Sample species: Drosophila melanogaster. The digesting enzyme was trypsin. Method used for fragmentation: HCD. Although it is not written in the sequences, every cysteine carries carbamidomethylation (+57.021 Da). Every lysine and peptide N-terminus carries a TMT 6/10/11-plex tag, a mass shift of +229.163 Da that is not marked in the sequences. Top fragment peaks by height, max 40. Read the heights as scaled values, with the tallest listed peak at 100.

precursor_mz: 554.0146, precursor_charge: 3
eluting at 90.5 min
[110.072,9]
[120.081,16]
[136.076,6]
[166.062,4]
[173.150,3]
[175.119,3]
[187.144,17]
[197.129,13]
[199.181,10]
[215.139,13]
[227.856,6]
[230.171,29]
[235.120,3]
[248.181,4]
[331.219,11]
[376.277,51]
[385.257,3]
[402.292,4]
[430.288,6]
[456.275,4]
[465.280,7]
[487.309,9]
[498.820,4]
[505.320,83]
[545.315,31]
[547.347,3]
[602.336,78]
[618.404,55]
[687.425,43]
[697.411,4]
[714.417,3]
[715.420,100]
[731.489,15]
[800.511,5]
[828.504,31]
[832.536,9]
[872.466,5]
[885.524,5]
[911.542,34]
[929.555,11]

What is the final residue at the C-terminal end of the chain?
Residue: lysine (K).

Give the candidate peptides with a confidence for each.
TVDGLLTLIEK [99%]

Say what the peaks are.
187.14 internal LT-CO | 197.13 internal LT-H2O | 215.14 internal LT | 230.17 tag ion | 331.22 b1 | 376.28 y1 | 402.29 a2 | 430.29 b2 | 487.31 y2-H2O | 505.32 y2 | 545.32 b3 | 602.34 b4 | 618.40 y3 | 687.43 a5 | 697.41 b5-H2O | 715.42 b5 | 731.49 y4 | 800.51 a6 | 828.50 b6 | 832.54 y5 | 911.54 b7-H2O | 929.56 b7

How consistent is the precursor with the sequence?
m/z (calc) = 554.0147; error = -0.3 ppm.

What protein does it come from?
Cullin-4A (Cul4, Q5BI50), residues 253 to 263.